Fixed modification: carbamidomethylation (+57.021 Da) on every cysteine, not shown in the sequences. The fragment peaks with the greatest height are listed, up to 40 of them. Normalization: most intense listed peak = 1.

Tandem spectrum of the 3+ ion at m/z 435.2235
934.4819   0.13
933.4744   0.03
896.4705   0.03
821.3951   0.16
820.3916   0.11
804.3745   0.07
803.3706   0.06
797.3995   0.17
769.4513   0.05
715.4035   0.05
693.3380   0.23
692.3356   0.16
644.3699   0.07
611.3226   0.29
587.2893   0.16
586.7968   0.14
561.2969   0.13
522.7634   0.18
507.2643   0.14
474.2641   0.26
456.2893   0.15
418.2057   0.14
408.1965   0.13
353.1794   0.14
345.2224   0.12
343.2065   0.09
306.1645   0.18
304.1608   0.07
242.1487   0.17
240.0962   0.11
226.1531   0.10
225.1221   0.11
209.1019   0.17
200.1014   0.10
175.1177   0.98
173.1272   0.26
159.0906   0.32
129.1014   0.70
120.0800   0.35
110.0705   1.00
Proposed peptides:
- HAAGAVWHEVAR	0.99
Formula: C58H86N20O15; Calculated mass: 1302.6582 Da; Mass error: -7.3 ppm; Bond coverage: 7 of 11; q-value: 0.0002; Protein: Coiled-coil domain-containing protein 85C (CCDC85C, A6NKD9); Species: Homo sapiens; Order not shown by the fragments: H1-A2, A3-A5, V10-A11
Marked peaks:
imm H: 110.0705
y1: 175.1177
imm W: 159.0906
y5: 611.3226
y4: 474.2641
b7: 693.3380
y5++: 306.1645
b2: 209.1019
y6: 797.3995
b6: 507.2643
b5: 408.1965
y3: 345.2224
AAG internal: 200.1014
y7: 896.4705

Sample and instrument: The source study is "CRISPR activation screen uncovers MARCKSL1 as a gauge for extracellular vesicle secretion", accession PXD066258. This one is from Homo sapiens. Digestion of the proteins employed trypsin. Fragmentation type: HCD.